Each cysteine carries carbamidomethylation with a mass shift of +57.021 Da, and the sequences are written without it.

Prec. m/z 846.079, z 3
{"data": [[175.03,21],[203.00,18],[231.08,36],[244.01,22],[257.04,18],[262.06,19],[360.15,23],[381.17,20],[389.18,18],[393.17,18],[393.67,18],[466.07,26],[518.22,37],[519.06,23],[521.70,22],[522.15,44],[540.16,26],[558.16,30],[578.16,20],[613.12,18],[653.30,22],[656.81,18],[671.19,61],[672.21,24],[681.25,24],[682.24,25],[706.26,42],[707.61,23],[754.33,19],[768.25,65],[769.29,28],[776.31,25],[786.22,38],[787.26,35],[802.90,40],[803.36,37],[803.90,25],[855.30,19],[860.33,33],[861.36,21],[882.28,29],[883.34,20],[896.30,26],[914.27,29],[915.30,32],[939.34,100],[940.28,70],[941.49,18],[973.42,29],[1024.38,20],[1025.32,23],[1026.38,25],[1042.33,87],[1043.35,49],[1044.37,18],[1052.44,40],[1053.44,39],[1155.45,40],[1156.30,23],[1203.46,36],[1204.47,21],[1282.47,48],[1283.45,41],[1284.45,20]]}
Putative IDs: {"EHGSFIDQQLVTEIGNSYEELK": "99%"}
Formula: C111H170N28O40 | Monoisotopic mass: 2535.2129 Da | Intensity explained: 56% | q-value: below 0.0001 | Protein match: Chaperone protein DnaK (dnaK, Q114R4) | Residues whose order the peaks leave open: E1-F5, T12-E13, E20-K22
Annotated peaks:
ion	m/z
y3	389.18
b7(2+)	393.67
y4	518.22
b9(2+)	522.15
b5-H2O	540.16
b5	558.16
b10(2+)	578.16
b6	671.19
b6 13C	672.21
y5	681.25
y12-H2O(2+)	682.24
y6	768.25
y6 13C	769.29
b7	786.22
y7	882.28
y7 13C	883.34
b8-H2O	896.30
b8	914.27
y8	939.34
y8 13C	940.28
b9-H2O	1024.38
b9-NH3	1025.32
b9	1042.33
b9 13C	1043.35
y9	1052.44
b10	1155.45
b10 13C	1156.30
y11	1282.47
y11 13C	1283.45

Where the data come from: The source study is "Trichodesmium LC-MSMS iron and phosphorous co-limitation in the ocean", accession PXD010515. Sample: Trichodesmium erythraeum IMS101. The sample: strain: IMS101. The peptides result from digestion with trypsin. Data were collected on Orbitrap Fusion. Fragments were measured at unit resolution, so match them within 0.5 m/z.